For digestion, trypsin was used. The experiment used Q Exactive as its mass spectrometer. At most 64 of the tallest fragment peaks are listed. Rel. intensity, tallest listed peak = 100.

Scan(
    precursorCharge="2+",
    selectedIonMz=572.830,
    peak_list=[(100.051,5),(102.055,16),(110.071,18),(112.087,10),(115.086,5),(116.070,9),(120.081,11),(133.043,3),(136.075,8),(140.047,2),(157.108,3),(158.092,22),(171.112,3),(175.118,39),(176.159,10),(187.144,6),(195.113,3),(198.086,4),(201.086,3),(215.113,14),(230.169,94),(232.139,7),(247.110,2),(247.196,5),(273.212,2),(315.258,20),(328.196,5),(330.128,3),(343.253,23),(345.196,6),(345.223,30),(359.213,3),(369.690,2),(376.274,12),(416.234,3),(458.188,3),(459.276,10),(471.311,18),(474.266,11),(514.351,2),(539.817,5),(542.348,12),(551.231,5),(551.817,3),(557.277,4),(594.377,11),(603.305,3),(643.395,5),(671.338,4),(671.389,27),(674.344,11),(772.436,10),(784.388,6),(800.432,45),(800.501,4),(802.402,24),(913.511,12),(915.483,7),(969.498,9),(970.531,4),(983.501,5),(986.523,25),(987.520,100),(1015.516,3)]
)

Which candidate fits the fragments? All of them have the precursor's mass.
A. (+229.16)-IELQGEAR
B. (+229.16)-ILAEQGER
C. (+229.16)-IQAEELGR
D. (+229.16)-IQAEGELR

Selected: C, (+229.16)-IQAEELGR. Matched b and y ions per candidate: 4 for A, 4 for B, 14 for C and 10 for D.

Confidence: 0.99
Fragment ions: 102.055 (imm(E)), 112.087 (imm(R-NH3)), 157.108 (y1-H2O+), 158.092 (y1-NH3+), 171.112 (LG internal), 175.118 (y1+), 201.086 (AE internal), 215.113 (y2-NH3+), 230.169 (intact tag), 232.139 (y2+), 315.258 (a1+), 328.196 (y3-NH3+), 330.128 (AEE internal), 343.253 (b1+), 345.223 (y3+), 458.188 (QAEE internal), 471.311 (b2+), 474.266 (y4+), 514.351 (a3+), 542.348 (b3+), 603.305 (y5+), 643.395 (a4+), 671.389 (b4+), 674.344 (y6+), 772.436 (a5+), 784.388 (y7-H2O+), 800.432 (b5+), 802.402 (y7+), 913.511 (b6+), 970.531 (b7+)